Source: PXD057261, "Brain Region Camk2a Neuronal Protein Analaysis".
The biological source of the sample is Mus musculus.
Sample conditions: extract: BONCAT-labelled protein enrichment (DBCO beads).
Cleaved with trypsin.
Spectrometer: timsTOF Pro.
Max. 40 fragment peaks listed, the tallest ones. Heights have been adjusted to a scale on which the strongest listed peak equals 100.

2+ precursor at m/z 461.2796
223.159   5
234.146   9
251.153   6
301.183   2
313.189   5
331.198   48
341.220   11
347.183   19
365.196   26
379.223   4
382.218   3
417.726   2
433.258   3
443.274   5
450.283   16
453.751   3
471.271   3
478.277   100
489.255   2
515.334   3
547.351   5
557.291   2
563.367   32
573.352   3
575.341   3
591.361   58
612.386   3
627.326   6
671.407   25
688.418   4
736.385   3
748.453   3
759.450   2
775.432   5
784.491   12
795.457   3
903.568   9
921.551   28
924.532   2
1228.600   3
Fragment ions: 223.159 a2, 234.146 y2, 251.153 b2, 313.189 y3-18, 331.198 y3, 341.220 int INL, 347.183 b3-18, 365.196 b3, 379.223 b7-18^2, 450.283 a4, 478.277 b4, 563.367 a5, 573.352 b5-18, 591.361 b5, 671.407 y6, 688.418 b6, 775.432 b7, 784.491 y7, 921.551 precursor
Shortlist:
  HINLIPSK (confidence 0.99)
Mods: none
Formula: C42H72N12O11
Mass error: +0.3 ppm
Share of listed intensity explained: 86%
Bond coverage: 7 of 7
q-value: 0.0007
Source protein: Heat shock protein HSP 90-alpha (Hsp90aa1, P07901)
Position in protein: 77-84
Observed mass: 920.545 Da
Specificity: one end was not made by the enzyme
Stretches of unproven order: none